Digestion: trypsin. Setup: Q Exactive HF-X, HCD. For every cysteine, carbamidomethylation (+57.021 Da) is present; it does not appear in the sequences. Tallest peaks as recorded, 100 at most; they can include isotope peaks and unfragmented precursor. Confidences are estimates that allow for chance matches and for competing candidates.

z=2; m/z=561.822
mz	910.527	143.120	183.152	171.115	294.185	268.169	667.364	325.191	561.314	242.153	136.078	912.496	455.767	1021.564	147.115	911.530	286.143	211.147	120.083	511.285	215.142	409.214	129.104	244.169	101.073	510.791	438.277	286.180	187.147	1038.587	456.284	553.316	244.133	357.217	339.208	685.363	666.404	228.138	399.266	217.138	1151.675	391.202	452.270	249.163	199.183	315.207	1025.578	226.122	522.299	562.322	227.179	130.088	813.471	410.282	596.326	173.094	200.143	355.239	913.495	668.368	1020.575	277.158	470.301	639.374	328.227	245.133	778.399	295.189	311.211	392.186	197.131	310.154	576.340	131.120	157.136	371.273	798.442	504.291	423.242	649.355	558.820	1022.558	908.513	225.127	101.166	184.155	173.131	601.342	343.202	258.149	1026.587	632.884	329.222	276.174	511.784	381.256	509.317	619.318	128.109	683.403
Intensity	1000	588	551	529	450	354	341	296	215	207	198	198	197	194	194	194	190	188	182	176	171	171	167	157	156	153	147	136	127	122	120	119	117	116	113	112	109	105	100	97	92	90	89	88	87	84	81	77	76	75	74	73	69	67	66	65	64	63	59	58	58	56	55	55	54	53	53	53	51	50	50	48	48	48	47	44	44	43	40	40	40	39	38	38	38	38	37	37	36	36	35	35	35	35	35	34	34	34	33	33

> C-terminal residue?
K = lysine.

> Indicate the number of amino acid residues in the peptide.
Peptide length = 9 residues.

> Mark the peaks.
y1 +K	147.12
y2 +F	294.19
y3 +N(deam)	409.21
y4 +L	522.30
y5 +Y	685.36
y7 +NI	912.50
y8 +L	1025.58
b2 +PL	211.15
b3 +N	325.19
b4 +I	438.28
b5 +Y	601.34
y1-18	129.10
y1-17	130.09
y2-18	276.17
y2-17	277.16
y3-18	391.20
y3-17	392.19
y4-18	504.29
a2	183.15
a4	410.28
imm. F	120.08
imm. Y	136.08
a2 isotope	184.16
y2 isotope	295.19
y7 isotope	913.50
y8 isotope	1026.59

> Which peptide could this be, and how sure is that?
PLNIYLN(deam)FK, probability 99%

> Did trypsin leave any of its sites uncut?
None were missed.

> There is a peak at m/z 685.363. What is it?
m/z 685.363 is identified as y5, representing the last 5 residues (YLNFK), charge 1+.

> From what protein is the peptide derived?
VOC family protein (MX635_08850, A0AAW8R9Q6, Carnobacterium divergens), residues 2 to 10 (shared; other genes: 1).